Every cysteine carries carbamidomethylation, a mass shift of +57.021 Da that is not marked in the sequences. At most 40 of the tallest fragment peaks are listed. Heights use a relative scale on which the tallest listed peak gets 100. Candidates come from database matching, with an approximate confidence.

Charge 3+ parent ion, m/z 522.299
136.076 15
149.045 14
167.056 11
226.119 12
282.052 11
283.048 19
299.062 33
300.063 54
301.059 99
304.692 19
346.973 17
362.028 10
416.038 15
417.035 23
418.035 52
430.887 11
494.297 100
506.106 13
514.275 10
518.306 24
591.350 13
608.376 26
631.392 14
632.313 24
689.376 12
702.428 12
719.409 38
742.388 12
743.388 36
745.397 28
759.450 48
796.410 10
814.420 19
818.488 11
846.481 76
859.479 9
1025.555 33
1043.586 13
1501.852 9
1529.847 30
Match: VR(+10.01)LDPQSGALYISK(+8.01)
Est. probability: 99%
Calculated monoisotopic mass: 1563.8740 Da
Share of listed intensity explained: 33%
Backbone bonds with an ion: 7 of 13
From protein: CD48 antigen (CD48, P09326)
Location: 85-98
Organism: Homo sapiens
Interpreted peaks: 518.306 y4, 631.392 y5, 702.428 y6, 759.450 y7, 846.481 y8, 494.297 b4, 591.350 b5, 719.409 b6, 136.076 imm(Y)

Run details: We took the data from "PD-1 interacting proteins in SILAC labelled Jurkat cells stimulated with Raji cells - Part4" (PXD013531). Sample species: Homo sapiens. Conditions of this sample: strain: Jurkat T cells with heavy-labelled Raji B cells; material: PD-1-OST affinity-purified complexes from cell lysate; extract: Strep-Tactin affinity purification. Proteolysis: trypsin. Tandem mass spectra were obtained on Orbitrap Fusion Lumos. Where isotope peaks gave a fragment's charge, it was converted to its singly charged m/z.